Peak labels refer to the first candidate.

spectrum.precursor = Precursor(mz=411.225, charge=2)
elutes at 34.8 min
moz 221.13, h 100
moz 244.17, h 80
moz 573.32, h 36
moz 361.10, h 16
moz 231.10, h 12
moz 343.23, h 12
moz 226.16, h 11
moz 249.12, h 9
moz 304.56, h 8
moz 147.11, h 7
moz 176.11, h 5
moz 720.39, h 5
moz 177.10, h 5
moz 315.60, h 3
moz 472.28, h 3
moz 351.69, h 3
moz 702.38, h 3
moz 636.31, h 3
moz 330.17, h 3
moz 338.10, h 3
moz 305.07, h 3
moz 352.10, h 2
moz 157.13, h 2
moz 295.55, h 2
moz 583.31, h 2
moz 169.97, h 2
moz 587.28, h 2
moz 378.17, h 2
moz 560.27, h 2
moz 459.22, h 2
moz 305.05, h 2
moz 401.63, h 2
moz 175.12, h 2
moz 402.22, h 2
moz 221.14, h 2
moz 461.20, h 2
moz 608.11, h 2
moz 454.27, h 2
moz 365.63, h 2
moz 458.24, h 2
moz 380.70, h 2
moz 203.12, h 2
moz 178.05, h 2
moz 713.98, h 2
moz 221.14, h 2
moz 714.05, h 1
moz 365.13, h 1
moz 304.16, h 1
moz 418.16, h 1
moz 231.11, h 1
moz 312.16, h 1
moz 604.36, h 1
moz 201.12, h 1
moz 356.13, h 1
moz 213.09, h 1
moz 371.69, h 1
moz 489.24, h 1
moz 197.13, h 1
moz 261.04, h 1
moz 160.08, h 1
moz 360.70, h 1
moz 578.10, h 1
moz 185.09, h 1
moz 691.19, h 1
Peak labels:
147.11 → y1 +K
244.17 → y2 +P
343.23 → y3 +V
472.28 → y4 +E
573.32 → y5 +T
249.12 → b2 +FT
226.16 → y2-H2O
454.27 → y4-H2O
231.11 → b2-H2O
461.20 → b4-H2O
560.27 → b5-H2O
221.13 → a2
402.22 → precursor-H2O^2
197.13 → VP internal
213.09 → TE-H2O internal
231.10 → TE internal
312.16 → TEV-H2O internal
330.17 → TEV internal
Leading candidate: FTTEVPK [0.70]; else TFTEVPK [0.25]
These differ by one swap of neighbours.
Observed mass: 820.435 Da

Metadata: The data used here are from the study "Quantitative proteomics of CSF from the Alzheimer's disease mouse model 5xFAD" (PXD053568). The origin of the sample is Mus musculus. Proteins were cut into peptides with trypsin. Instrument = Q Exactive HF; fragmentation = HCD.